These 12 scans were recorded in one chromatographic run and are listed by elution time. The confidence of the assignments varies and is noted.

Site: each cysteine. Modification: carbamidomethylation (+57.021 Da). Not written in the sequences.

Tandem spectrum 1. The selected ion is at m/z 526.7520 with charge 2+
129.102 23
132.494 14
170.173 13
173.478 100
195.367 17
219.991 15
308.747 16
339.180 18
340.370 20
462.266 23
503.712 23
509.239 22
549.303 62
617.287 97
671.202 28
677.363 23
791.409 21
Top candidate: SSSNQSSSLR
Reliability: fairly confident
Other contenders: none in contention
Elemental formula: C39H69N15O19 | Error: +0.0 ppm | Stretches of unproven order: S7-R10
Identified fragments:
462.266  y4+
549.303  y5+
677.363  y6+
339.180  y6++
791.409  y7+

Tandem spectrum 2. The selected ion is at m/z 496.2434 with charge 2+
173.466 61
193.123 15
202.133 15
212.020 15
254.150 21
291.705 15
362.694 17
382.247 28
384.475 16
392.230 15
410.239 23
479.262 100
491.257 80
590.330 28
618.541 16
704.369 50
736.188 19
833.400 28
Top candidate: GTENVSQTR
Reliability: fairly confident
Other contenders: none in contention
Elemental formula: C38H66N14O17 | Error: -0.8 ppm | Species: Schizosaccharomyces japonicus | Stretches of unproven order: G1-T2, S6-R9
Identified fragments:
491.257  y4+
590.330  y5+
704.369  y6+
833.400  y7+

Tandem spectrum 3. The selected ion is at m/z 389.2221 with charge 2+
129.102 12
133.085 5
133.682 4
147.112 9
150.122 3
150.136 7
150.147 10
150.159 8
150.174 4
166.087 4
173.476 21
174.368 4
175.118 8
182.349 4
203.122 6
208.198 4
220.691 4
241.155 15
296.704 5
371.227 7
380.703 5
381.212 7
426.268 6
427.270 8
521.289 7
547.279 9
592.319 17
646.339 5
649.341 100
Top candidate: KGAAQFR
Reliability: fairly confident
Other contenders: none in contention
Elemental formula: C34H56N12O9 | Error: +0.4 ppm | Stretches of unproven order: A4-F6
Identified fragments:
175.118  y1+
521.289  y4+
592.319  y5+
649.341  y6+
380.703  prec-NH3++

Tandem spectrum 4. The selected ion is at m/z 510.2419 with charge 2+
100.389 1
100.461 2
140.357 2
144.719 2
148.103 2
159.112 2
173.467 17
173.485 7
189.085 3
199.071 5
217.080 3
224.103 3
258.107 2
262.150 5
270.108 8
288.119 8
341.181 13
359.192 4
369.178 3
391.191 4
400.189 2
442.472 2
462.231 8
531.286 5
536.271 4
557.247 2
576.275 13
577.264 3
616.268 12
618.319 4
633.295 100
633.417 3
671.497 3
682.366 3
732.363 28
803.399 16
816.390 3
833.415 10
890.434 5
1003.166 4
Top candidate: unidentified

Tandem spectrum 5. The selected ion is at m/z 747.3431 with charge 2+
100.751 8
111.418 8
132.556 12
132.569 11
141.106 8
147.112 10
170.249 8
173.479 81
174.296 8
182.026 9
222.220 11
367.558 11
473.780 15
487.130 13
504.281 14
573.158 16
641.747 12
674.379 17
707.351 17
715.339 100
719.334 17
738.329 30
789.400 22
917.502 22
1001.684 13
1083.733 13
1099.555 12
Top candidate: [Acetyl]-M[Oxidation]EEEKDGITVER
Reliability: fairly confident
Other contenders: none in contention
Elemental formula: C60H100N16O26S | Error: +0.1 ppm | Species: Schizosaccharomyces japonicus | Stretches of unproven order: M1-E4, G7-I8, T9-R12
Identified fragments:
504.281  y4+
674.379  y6+
789.400  y7+
917.502  y8+
715.339  prec-CH4SO++
738.329  prec-H2O++

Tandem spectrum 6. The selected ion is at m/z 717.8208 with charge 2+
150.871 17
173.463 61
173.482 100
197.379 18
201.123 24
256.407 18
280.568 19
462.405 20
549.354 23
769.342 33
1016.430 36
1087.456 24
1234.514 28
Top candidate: TVFASCSSDGTFR
Reliability: fairly confident
Other contenders: none in contention
Elemental formula: C60H91N17O22S | Error: +1.8 ppm | Species: Schizosaccharomyces japonicus | Stretches of unproven order: T1-V2, S5-C6, S7-R13
Identified fragments:
769.342  y7+
1016.430  y9+
1087.456  y10+
1234.514  y11+
201.123  b2+

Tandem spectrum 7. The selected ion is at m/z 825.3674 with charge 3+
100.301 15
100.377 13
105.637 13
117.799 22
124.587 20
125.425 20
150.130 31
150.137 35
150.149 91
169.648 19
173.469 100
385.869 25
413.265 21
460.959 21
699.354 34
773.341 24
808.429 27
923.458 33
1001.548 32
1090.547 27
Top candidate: unassigned

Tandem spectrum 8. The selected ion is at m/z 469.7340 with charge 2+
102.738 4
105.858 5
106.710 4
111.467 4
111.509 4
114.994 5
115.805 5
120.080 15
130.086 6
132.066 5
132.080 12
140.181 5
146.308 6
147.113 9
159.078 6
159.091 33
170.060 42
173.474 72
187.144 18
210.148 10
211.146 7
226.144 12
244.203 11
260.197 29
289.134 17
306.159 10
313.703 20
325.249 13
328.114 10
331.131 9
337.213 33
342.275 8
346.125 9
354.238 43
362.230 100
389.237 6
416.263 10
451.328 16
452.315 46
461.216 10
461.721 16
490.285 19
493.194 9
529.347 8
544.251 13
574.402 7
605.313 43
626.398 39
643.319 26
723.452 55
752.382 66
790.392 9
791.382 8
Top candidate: WFDTEIK
Reliability: confident
Other contenders: none in contention
Elemental formula: C45H63N9O13 | Error: -1.2 ppm | Species: Schizosaccharomyces japonicus | Stretches of unproven order: none
Identified fragments:
147.113  y1+
260.197  y2+
389.237  y3+
490.285  y4+
605.313  y5+
752.382  y6+
130.086  y1-NH3+
306.159  a2+
461.216  prec-NH3++
328.114  internal DTE-H2O
346.125  internal DTE
493.194  internal FDTE
120.080  imm(F)
159.091  imm(W)

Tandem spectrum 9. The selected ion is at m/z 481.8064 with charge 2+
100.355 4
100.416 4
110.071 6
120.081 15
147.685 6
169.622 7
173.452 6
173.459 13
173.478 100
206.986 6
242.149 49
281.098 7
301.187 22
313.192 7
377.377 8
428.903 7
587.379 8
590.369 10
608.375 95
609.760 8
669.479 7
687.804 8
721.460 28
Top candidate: IQIPPLPGK
Reliability: leaning
Other contenders: none in contention
Identified fragments:
301.187  y3+
608.375  y6+
721.460  y7+
242.149  b2+

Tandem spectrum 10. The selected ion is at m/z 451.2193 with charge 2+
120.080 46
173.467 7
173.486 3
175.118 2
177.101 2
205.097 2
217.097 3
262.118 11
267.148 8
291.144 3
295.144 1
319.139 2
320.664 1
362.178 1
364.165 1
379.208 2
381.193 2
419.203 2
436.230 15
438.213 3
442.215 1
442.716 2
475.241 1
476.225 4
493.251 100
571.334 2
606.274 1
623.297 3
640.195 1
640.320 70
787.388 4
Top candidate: NQAAMNPR
Reliability: doubtful
Other contenders: none in contention
Identified fragments:
175.118  y1+
787.388  y7+
442.215  prec-H2O++

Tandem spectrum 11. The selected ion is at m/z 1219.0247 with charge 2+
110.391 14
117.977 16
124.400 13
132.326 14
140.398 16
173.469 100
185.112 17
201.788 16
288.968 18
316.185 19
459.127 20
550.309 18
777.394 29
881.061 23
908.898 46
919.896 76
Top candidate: unidentified

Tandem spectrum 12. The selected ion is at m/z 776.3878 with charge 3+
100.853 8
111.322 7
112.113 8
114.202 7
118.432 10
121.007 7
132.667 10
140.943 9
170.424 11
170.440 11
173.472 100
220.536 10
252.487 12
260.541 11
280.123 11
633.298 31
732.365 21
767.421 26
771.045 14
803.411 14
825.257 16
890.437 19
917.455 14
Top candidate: not identified

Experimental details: Sample origin: Schizosaccharomyces japonicus. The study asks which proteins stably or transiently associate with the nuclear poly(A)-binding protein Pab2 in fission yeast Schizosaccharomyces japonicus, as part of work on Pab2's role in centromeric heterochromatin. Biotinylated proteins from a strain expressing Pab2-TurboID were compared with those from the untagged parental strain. Experimental condition: material: vegetative cells; genotype: Pab2-TurboID fusion; treatment: bait: Pab2-TurboID proximity labeling; extract: streptavidin enrichment of biotinylated proteins. The digesting enzyme was trypsin. Spectra from Orbitrap Fusion, fragmentation method HCD.